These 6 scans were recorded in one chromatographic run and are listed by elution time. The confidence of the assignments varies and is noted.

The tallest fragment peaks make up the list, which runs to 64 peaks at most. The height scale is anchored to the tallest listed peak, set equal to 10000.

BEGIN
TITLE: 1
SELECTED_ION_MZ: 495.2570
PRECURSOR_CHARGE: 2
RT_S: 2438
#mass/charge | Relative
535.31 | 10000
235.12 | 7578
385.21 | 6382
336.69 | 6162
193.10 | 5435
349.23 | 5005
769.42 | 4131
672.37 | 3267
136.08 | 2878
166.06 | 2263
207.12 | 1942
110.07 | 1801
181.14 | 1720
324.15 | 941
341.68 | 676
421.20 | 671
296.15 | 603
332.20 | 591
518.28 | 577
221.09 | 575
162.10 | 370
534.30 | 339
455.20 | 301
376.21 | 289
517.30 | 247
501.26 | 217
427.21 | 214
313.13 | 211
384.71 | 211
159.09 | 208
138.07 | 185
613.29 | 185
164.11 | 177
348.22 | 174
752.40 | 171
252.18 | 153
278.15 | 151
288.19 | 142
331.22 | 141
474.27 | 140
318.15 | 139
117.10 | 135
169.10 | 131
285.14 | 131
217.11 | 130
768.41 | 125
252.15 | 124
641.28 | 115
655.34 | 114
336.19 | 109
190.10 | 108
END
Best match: GYPHWPAR[Label:13C(6)] [99%]
Modifications: a heavy SILAC label on R8
Monoisotopic mass: 988.4975 Da
Order not shown by the fragments: G1-Y2
Marked peaks:
y1 181.14
y2 252.18
y3 349.23
y4 535.31
y5 672.37
y5(2+) 336.69
y6 769.42
y6(2+) 385.21
b2 221.09
b3 318.15
b4 455.20
b5 641.28
y1-NH3 164.11
y3-H2O 331.22
y3-NH3 332.20
y4-H2O 517.30
y4-NH3 518.28
y5-NH3 655.34
y6-NH3 752.40
a2 193.10
a4 427.21
a5 613.29
PA internal 169.10
PH-CO internal 207.12
PH internal 235.12
HW-CO internal 296.15
HW internal 324.15
PHW internal 421.20
Imm-H 110.07
Imm-Y 136.08
Imm-W 159.09

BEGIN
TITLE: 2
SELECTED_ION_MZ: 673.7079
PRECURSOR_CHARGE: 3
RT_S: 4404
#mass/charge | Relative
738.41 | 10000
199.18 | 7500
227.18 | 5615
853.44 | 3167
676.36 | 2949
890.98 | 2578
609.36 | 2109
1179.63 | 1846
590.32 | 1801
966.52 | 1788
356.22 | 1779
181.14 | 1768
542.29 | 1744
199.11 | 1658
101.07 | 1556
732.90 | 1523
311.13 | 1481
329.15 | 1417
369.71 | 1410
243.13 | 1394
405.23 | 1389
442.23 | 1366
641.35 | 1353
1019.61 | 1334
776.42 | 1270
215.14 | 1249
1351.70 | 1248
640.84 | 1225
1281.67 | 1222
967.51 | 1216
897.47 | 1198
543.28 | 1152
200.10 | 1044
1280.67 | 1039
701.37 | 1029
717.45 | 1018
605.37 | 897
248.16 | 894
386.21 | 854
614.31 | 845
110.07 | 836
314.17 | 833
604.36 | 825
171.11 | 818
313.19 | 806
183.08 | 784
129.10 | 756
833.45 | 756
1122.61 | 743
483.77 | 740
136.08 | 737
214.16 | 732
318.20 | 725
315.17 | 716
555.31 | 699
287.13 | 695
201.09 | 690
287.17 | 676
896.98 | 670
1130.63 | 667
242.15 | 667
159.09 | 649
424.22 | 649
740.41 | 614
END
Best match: LLEAQIATGGVIDPVHSHR[Label:13C(6)] [99%]
Modifications: a heavy SILAC label on R19
Monoisotopic mass: 2018.1005 Da
Order not shown by the fragments: A4-Q5, G10-V11, P14-V15
Marked peaks:
y1 181.14
y2 318.20
y3 405.23
y4 542.29
y6 738.41
y6(2+) 369.71
y7 853.44
y8 966.52
y8(2+) 483.77
y10 1122.61
y11 1179.63
y11(2+) 590.32
y12 1280.67
y12(2+) 640.84
y13(2+) 676.36
y14(2+) 732.90
y17(2+) 896.98
b2 227.18
b3 356.22
b5 555.31
a2 199.18
EA-H2O internal 183.08
AQ internal 200.10
EA internal 201.09
QI-CO internal 214.16
LE-CO internal 215.14
QI internal 242.15
LE internal 243.13
ATGG internal 287.13
EAQ-H2O internal 311.13
AQI internal 313.19
LEA internal 314.17
TGGV internal 315.17
EAQ internal 329.15
LEAQ internal 442.23
Imm-Q 101.07
Imm-H 110.07
y12(2+) M+1 641.35
y12 M+1 1281.67

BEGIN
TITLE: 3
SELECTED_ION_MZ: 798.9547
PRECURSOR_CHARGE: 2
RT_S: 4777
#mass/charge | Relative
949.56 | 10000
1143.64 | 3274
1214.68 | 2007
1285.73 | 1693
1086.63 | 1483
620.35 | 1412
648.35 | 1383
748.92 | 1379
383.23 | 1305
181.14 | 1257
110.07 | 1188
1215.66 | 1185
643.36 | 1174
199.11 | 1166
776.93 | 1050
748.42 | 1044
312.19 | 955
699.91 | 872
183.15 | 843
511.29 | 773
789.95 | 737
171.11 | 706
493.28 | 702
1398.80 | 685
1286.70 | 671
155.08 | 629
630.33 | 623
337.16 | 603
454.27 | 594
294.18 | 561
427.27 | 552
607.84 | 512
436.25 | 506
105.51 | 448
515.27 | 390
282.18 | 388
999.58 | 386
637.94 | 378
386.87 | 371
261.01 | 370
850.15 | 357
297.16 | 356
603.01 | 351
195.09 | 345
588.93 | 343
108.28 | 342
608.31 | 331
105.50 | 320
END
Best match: TPIAAGHPSMNLLLR[Label:13C(6)] [99%]
Modifications: a heavy SILAC label on R15
Monoisotopic mass: 1595.8913 Da
Taxon: Homo sapiens
Order not shown by the fragments: P8-L14
Marked peaks:
y1 181.14
y8 949.56
y9 1086.63
y10 1143.64
y11 1214.68
y11(2+) 607.84
y12 1285.73
y12(2+) 643.36
y13 1398.80
y13(2+) 699.91
y14(2+) 748.42
b2 199.11
b3 312.19
b4 383.23
b5 454.27
b6 511.29
b7 648.35
b3-H2O 294.18
b5-H2O 436.25
b6-H2O 493.28
b7-H2O 630.33
a2 171.11
a7 620.35
parent-H2O(2+) 789.95
GH internal 195.09
PIA internal 282.18
AAGH internal 337.16
Imm-H 110.07
y14(2+) M+1 748.92

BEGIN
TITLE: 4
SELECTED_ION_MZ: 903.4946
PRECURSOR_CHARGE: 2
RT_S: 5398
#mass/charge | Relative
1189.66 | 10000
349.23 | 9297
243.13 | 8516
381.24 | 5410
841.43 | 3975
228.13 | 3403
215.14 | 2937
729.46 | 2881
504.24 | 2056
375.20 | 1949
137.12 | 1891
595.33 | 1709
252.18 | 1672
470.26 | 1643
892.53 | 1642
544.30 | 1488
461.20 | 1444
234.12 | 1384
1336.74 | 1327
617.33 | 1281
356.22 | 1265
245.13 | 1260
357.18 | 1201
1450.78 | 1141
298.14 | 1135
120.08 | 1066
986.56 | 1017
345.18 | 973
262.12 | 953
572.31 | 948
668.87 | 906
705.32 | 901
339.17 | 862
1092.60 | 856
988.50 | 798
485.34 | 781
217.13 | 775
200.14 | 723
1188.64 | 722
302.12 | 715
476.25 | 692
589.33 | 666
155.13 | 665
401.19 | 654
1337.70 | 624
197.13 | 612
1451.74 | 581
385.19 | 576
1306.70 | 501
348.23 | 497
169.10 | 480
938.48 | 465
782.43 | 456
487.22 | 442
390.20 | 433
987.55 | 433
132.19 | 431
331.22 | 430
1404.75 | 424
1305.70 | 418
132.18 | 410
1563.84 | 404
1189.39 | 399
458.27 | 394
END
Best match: IEINFPAEYPFK[Label:13C(6)15N(2)]PPK[Label:13C(6)15N(2)] [99%]
Modifications: a heavy SILAC label on K12 and a heavy SILAC label on K15
Monoisotopic mass: 1804.9735 Da
Taxon: Homo sapiens
Order not shown by the fragments: I1-E2, P6-E8, P10-F11
Marked peaks:
y1 155.13
y2 252.18
y3 349.23
y4 485.34
y6 729.46
y7 892.53
y10 1189.66
y10(2+) 595.33
y11 1336.74
y11(2+) 668.87
y12 1450.78
y13 1563.84
y13(2+) 782.43
b2 243.13
b3 356.22
b4 470.26
b5 617.33
y1-H2O 137.12
y3-H2O 331.22
a2 215.14
a5 589.33
PA internal 169.10
IN-CO internal 200.14
FP-CO internal 217.13
IN internal 228.13
NF-CO internal 234.12
FP internal 245.13
NF internal 262.12
PAE internal 298.14
EIN-H2O internal 339.17
EIN internal 357.18
INF internal 375.20
PFK[Label:13C(6)15N(2)] internal 381.24
PAEY internal 461.20
EINF internal 504.24
YPFK[Label:13C(6)15N(2)] internal 544.30
PAEYPF internal 705.32
Imm-F 120.08

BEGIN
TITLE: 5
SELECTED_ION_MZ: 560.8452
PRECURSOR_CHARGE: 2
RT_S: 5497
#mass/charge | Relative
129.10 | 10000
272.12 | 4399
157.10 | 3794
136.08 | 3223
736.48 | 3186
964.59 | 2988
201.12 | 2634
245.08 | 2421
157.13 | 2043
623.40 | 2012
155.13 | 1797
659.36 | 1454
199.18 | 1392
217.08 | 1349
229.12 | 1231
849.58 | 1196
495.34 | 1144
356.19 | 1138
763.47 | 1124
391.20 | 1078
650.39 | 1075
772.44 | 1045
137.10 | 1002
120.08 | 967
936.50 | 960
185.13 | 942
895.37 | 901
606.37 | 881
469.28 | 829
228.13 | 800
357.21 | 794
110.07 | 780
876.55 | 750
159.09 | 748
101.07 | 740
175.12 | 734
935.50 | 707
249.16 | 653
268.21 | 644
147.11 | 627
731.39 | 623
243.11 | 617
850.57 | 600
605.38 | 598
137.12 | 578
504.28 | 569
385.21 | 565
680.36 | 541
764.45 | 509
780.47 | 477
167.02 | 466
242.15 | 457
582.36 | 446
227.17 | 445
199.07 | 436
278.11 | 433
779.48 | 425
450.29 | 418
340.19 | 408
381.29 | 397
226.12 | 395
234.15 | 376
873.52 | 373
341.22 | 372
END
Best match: GVDLLQNLIK[Label:13C(6)15N(2)] [99%]
Modifications: a heavy SILAC label on K10
Monoisotopic mass: 1119.6743 Da
Order not shown by the fragments: G1-V2
Marked peaks:
y1 155.13
y2 268.21
y3 381.29
y4 495.34
y5 623.40
y6 736.48
y8 964.59
b2 157.10
b3 272.12
b4 385.21
y1-H2O 137.12
y5-NH3 606.37
a2 129.10
a4 357.21
LL-CO internal 199.18
DL-CO internal 201.12
LL internal 227.17
NL internal 228.13
DL internal 229.12
LQ internal 242.15
QN internal 243.11
NLI internal 341.22
LQN internal 356.19
LLQN internal 469.28
Imm-Q 101.07

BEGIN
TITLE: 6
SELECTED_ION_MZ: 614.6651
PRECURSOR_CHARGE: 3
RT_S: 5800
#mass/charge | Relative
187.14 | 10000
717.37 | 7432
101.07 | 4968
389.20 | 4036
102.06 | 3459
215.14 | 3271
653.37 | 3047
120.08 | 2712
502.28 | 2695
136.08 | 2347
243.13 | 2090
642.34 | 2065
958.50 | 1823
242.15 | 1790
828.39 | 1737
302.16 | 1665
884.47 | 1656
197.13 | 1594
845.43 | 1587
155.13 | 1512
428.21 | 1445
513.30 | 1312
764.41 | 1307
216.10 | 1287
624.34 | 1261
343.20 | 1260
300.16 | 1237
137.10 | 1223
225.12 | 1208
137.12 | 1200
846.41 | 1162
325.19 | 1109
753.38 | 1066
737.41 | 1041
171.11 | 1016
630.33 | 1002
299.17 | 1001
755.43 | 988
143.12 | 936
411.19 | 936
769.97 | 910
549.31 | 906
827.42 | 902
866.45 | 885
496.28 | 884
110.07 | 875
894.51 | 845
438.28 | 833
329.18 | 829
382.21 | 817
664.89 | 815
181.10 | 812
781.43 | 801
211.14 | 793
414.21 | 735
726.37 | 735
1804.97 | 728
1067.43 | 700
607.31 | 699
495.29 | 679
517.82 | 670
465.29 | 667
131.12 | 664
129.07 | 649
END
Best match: TLQGLEIELQSQLSM[Oxidation]K[Label:13C(6)15N(2)] [75%] or TIQGLEIELQSQLSM[Oxidation]K[Label:13C(6)15N(2)] [25%]
I/L variants: identical fragment masses.
Marked peaks (top candidate):
y1 155.13
y2 302.16
y3 389.20
y4 502.28
y5 630.33
y6 717.37
y7 845.43
y8 958.50
b2 215.14
b3 343.20
b5 513.30
b6 642.34
b7 755.43
b8 884.47
y1-H2O 137.12
y3-CH4SO 325.19
y4-CH4SO 438.28
y4-NH3(2+) 243.13
y6-CH4SO 653.37
y7-CH4SO 781.43
y7-H2O 827.42
y7-NH3 828.39
y7-H2O(2+) 414.21
y8-CH4SO 894.51
b2-H2O 197.13
b4-H2O 382.21
b5-H2O 495.29
b5-NH3 496.28
b6-H2O 624.34
b7-H2O 737.41
b8-H2O 866.45
a2 187.14
GL-CO internal 143.12
GL internal 171.11
QS internal 216.10
LQ internal 242.15
LQG internal 299.17
GLE internal 300.16
LQS internal 329.18
QGLE internal 428.21
Imm-Q 101.07
Imm-E 102.06

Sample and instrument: The sample under study is from Homo sapiens. Experimental condition: strain: SNU-1; material: cells; health: stomach cancer; fraction: fraction 7. The enzyme used for digestion was trypsin. For these measurements the instrument was Q Exactive and fragmentation was done by HCD.